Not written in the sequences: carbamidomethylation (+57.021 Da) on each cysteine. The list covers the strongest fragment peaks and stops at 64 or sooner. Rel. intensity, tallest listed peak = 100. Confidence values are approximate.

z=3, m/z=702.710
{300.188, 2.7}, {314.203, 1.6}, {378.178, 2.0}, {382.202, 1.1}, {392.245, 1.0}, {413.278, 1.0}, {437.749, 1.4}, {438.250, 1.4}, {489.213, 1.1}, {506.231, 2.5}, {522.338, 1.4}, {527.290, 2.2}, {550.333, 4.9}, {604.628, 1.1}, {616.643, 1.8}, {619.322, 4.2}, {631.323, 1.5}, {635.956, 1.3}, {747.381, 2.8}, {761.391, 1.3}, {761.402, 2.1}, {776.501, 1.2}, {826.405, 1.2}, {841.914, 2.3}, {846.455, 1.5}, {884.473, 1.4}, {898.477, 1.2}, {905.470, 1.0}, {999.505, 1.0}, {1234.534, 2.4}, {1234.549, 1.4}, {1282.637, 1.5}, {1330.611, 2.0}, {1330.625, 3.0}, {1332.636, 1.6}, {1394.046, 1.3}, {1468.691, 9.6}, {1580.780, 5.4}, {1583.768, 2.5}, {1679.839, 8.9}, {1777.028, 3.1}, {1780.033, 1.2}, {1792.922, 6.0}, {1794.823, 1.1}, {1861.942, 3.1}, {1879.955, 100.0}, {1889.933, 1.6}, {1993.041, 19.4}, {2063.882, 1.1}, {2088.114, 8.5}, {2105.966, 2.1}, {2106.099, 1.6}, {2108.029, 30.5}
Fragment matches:
y3: 378.178
y5: 619.322
y6: 747.381
y7: 846.455
y11: 1330.625
y13: 1580.780
y14: 1679.839
y15: 1792.922
y16: 1879.955
y17: 1993.041
b3: 314.203
b7: 776.501
y4-NH3: 489.213
y16-H2O: 1861.942
internal LSLV: 413.278
ID: LLSLVIHPEEEVQIQACK
Certainty: confident, 99%
Alternatives: -
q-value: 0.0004 | From protein: Armadillo repeat-containing protein 12 (Armc12, Q80X86) | Organism: Mus musculus

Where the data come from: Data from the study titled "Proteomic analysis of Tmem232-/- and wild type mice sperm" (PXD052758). Sample origin: Mus musculus. The sample: material: sperm from caudal epididymis; time: 8 weeks old; multiplexed genotypes: Tmem232 knockout and wild type. The protease used was trypsin. Measurements were performed with timsTOF Pro as the instrument. These are deconvoluted peaks, so an ion of higher charge, the precursor included, can appear at its 1+ m/z.